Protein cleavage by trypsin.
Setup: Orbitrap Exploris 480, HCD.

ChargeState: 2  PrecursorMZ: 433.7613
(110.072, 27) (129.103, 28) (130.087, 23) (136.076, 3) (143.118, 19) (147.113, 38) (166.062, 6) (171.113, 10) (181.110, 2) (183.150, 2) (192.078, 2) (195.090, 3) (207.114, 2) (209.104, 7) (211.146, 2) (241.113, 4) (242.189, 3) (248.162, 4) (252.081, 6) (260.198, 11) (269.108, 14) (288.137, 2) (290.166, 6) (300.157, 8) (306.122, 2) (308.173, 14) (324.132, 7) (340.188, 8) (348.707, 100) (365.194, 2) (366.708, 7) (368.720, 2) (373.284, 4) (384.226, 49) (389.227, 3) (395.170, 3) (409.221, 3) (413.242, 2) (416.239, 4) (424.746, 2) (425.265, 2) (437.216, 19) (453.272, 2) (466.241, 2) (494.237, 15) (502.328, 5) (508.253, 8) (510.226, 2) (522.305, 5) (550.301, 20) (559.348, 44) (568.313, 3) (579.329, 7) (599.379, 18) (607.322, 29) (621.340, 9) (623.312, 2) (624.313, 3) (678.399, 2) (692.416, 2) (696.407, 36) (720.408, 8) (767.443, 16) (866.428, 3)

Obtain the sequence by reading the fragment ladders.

Precursor m/z 433.7613, charge 2+, neutral mass 865.508 Da.

The y series goes from the C-terminus, and its starting value is water plus a proton (19.018):
y1 147.113: +128.095 = K
y2 260.198: +113.085 = L/I
y3 373.284: +113.086 = L/I
y4 502.328: +129.044 = E
y5 559.348: +57.020 = G
y6 696.407: +137.059 = H
y7 767.443: +71.036 = A
Taking the last y ion from MH+ leaves 99.07 = V

b ladder from the N-terminus, baseline proton = 1.007:
b2 171.113: +170.106 = a gap consistent with A + V, or G + L/I
b3 308.173: +137.060 = H
b4 365.194: +57.021 = G
b5 494.237: +129.043 = E
b6 607.322: +113.085 = L/I
b7 720.408: +113.086 = L/I
Between the last b ion and the whole peptide (MH+ - H2O): 128.10 = K

The sequence assigned to this spectrum is VAHGELLK, and its computed mass is 865.502 Da. Caveat: nothing in these steps tells L from I.

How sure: 99%
Peaks accounted for: 110.07 = H immonium; 129.10 = y1-H2O; 130.09 = y1-NH3; 143.12 = a2; 147.11 = y1; 171.11 = b2; 181.11 = int AH-CO; 195.09 = int HG; 209.10 = int AH; 242.19 = y2-H2O; 260.20 = y2; 290.17 = b3-H2O; 300.16 = int GEL; 306.12 = int HGE-H2O; 308.17 = b3; 324.13 = int HGE; 348.71 = y6++; 365.19 = b4; 373.28 = y3; 384.23 = y7++; 395.17 = int AHGE; 413.24 = int GELL; 437.22 = int HGEL; 466.24 = a5; 494.24 = b5; 502.33 = y4; 559.35 = y5; 579.33 = a6; 607.32 = b6; 678.40 = y6-H2O; 692.42 = a7; 696.41 = y6; 720.41 = b7; 767.44 = y7